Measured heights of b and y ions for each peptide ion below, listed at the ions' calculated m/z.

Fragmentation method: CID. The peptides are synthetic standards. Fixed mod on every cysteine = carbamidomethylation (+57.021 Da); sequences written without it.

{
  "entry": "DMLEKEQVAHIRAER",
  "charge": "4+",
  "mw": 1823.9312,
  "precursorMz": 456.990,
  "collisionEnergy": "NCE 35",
  "ms2": [[152.584, 2, "y2++"], [175.119, 52, "y1"], [188.103, 2, "y3++"], [215.466, 30, "y5+++"], [247.075, 213, "b2"], [261.152, 6, "y6+++"], [266.154, 3, "y4++"], [284.831, 19, "y7+++"], [304.162, 5, "y2"], [309.152, 7, "b5++"], [317.854, 18, "y8+++"], [322.696, 17, "y5++"], [360.159, 44, "b3"], [360.540, 44, "y9+++"], [373.673, 23, "b6++"], [375.199, 25, "y3"], [391.225, 46, "y6++"], [394.525, 7, "b10+++"], [403.555, 36, "y10+++"], [426.744, 189, "y7++"], [432.220, 44, "b11+++"], [437.702, 112, "b7++"], [446.253, 366, "y11+++"], [476.278, 67, "y8++"], [487.237, 19, "b8++"], [489.267, 999, "y12+++"], [507.933, 22, "b13+++"], [522.755, 27, "b9++"], [531.300, 19, "y4"], [540.307, 41, "y9++"], [550.947, 15, "b14+++"], [570.642, 112, "y14+++"], [591.285, 15, "b10++"], [604.828, 80, "y10++"], [617.296, 8, "b5"], [644.384, 6, "y5"], [668.876, 36, "y11++"], [725.877, 3, "b12++"], [733.397, 4, "y12++"], [746.339, 7, "b6"], [761.396, 1, "b13++"], [781.443, 2, "y6"], [852.480, 1, "y7"], [874.398, 4, "b7"], [951.548, 1, "y8"], [973.466, 1, "b8"], [1044.503, 1, "b9"]]
}

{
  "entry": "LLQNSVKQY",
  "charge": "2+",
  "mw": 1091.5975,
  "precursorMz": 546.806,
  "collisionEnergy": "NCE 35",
  "ms2": [[182.081, 234, "y1"], [227.175, 220, "b2"], [269.155, 20, "y4++"], [310.140, 283, "y2"], [355.234, 146, "b3"], [392.240, 30, "b7++"], [433.722, 518, "y7++"], [438.235, 606, "y3"], [456.269, 999, "b8++"], [469.277, 113, "b4"], [490.264, 125, "y8++"], [537.303, 925, "y4"], [556.309, 66, "b5"], [624.335, 150, "y5"], [655.377, 399, "b6"], [738.378, 413, "y6"], [783.472, 464, "b7"], [866.437, 381, "y7"], [911.531, 559, "b8"], [979.521, 19, "y8"]]
}

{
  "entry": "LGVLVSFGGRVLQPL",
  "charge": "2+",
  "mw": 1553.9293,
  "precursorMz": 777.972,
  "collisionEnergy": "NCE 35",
  "ms2": [[229.155, 151, "y2"], [270.181, 10, "b3"], [357.213, 52, "y3"], [383.265, 27, "b4"], [420.259, 1, "y8++"], [470.297, 20, "y4"], [482.334, 63, "b5"], [537.309, 5, "y10++"], [543.327, 16, "b11++"], [569.366, 67, "y5"], [586.843, 10, "y11++"], [599.869, 47, "b12++"], [643.385, 25, "y12++"], [663.898, 503, "b13++"], [692.919, 22, "y13++"], [712.425, 329, "b14++"], [716.434, 73, "b7"], [725.467, 25, "y6"], [773.456, 1, "b8"], [782.488, 13, "y7"], [830.477, 8, "b9"], [839.510, 149, "y8"], [986.578, 217, "y9"], [1073.610, 170, "y10"], [1085.647, 62, "b11"], [1172.679, 50, "y11"], [1198.731, 249, "b12"], [1326.789, 999, "b13"], [1384.831, 2, "y13"]]
}

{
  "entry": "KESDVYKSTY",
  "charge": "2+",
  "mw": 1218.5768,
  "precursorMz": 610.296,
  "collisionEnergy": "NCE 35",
  "ms2": [[182.081, 65, "y1"], [258.145, 140, "b2"], [280.140, 11, "b5++"], [283.129, 262, "y2"], [331.163, 2, "y5++"], [345.177, 78, "b3"], [370.161, 90, "y3"], [438.211, 16, "y7++"], [460.204, 676, "b4"], [469.235, 103, "b8++"], [498.256, 503, "y4"], [519.759, 456, "b9++"], [546.248, 6, "y9++"], [559.272, 471, "b5"], [661.319, 580, "y5"], [722.336, 768, "b6"], [760.388, 464, "y6"], [850.430, 999, "b7"], [875.415, 162, "y7"], [937.463, 172, "b8"], [962.447, 711, "y8"], [1038.510, 78, "b9"], [1091.489, 728, "y9"]]
}

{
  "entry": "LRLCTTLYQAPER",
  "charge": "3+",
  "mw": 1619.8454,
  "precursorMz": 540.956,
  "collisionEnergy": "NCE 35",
  "ms2": [[175.119, 106, "y1"], [192.142, 32, "b3++"], [201.111, 89, "y3++"], [236.629, 57, "y4++"], [270.192, 33, "b2"], [272.157, 208, "b4++"], [304.162, 42, "y2"], [373.205, 128, "b6++"], [382.190, 346, "y6++"], [383.277, 134, "b3"], [401.214, 631, "y3"], [429.747, 573, "b7++"], [438.732, 172, "y7++"], [472.251, 817, "y4"], [489.256, 175, "y8++"], [511.279, 735, "b8++"], [575.308, 999, "b9++"], [600.310, 605, "y5"], [610.826, 904, "b10++"], [619.795, 179, "y10++"], [644.355, 159, "b5"], [659.353, 90, "b11++"], [676.337, 270, "y11++"], [745.403, 143, "b6"], [754.388, 60, "y12++"], [763.373, 467, "y6"], [858.487, 263, "b7"], [876.457, 93, "y7"], [1021.550, 56, "b8"], [1220.646, 11, "b10"]]
}

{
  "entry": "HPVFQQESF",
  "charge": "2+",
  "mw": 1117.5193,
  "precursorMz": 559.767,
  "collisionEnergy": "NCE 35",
  "ms2": [[166.086, 121, "y1"], [235.119, 61, "b2"], [241.132, 3, "b4++"], [253.118, 330, "y2"], [305.161, 7, "b5++"], [334.187, 47, "b3"], [369.190, 30, "b6++"], [382.161, 71, "y3"], [433.711, 173, "b7++"], [477.227, 999, "b8++"], [481.256, 78, "b4"], [510.219, 109, "y4"], [609.314, 170, "b5"], [638.278, 47, "y5"], [737.373, 186, "b6"], [785.346, 50, "y6"], [866.416, 542, "b7"], [884.415, 14, "y7"], [953.448, 434, "b8"], [981.468, 1, "y8"]]
}

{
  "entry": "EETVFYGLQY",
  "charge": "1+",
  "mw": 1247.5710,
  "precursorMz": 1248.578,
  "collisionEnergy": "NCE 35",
  "ms2": [[360.140, 7, "b3"], [423.224, 114, "y3"], [459.209, 43, "b4"], [480.245, 28, "y4"], [606.277, 56, "b5"], [643.309, 470, "y5"], [769.340, 249, "b6"], [790.377, 803, "y6"], [826.362, 127, "b7"], [889.445, 72, "y7"], [939.446, 761, "b8"], [990.493, 74, "y8"], [1067.504, 999, "b9"], [1119.536, 6, "y9"]]
}

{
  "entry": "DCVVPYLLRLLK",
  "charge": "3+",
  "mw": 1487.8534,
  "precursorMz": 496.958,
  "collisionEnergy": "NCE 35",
  "ms2": [[147.113, 2, "y1"], [187.144, 1, "y3++"], [260.197, 6, "y2"], [265.195, 1, "y4++"], [276.065, 123, "b2"], [321.737, 1, "y5++"], [373.281, 1, "y3"], [375.133, 44, "b3"], [378.279, 5, "y6++"], [459.810, 15, "y7++"], [474.202, 32, "b4"], [508.337, 238, "y8++"], [529.382, 2, "y4"], [557.871, 297, "y9++"], [558.797, 354, "b9++"], [571.254, 2, "b5"], [607.405, 999, "y10++"], [615.339, 4, "b10++"], [642.466, 5, "y5"], [687.421, 13, "y11++"], [734.318, 2, "b6"], [755.550, 4, "y6"], [847.402, 3, "b7"], [918.614, 2, "y7"], [1015.666, 4, "y8"], [1229.671, 1, "b10"]]
}

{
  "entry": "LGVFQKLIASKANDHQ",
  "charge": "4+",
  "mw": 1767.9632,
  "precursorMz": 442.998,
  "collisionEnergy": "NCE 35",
  "ms2": [[147.076, 28, "y1"], [171.113, 58, "b2"], [200.085, 4, "y3++"], [257.106, 3, "y4++"], [267.128, 1, "y7+++"], [270.181, 38, "b3"], [284.135, 14, "y2"], [290.807, 3, "y8+++"], [292.625, 8, "y5++"], [328.502, 45, "y9+++"], [337.205, 12, "b6++"], [356.672, 17, "y6++"], [366.196, 43, "y10+++"], [393.747, 93, "b7++"], [395.917, 4, "b11+++"], [399.162, 9, "y3"], [400.188, 120, "y7++"], [408.895, 32, "y11+++"], [417.250, 12, "b4"], [419.596, 5, "b12+++"], [435.707, 361, "y8++"], [450.289, 8, "b8++"], [451.581, 22, "y12+++"], [457.610, 7, "b13+++"], [492.249, 321, "y9++"], [495.952, 19, "b14+++"], [500.604, 999, "y13+++"], [513.205, 11, "y4"], [529.324, 2, "b10++"], [533.626, 828, "y14+++"], [541.639, 134, "b15+++"], [545.308, 28, "b5"], [548.791, 143, "y10++"], [584.242, 32, "y5"], [593.371, 4, "b11++"], [612.838, 35, "y11++"], [673.403, 63, "b6"], [676.868, 26, "y12++"], [712.337, 4, "y6"], [743.425, 11, "b14++"], [786.487, 67, "b7"], [799.369, 7, "y7"], [870.406, 2, "y8"], [899.571, 3, "b8"], [970.608, 1, "b9"]]
}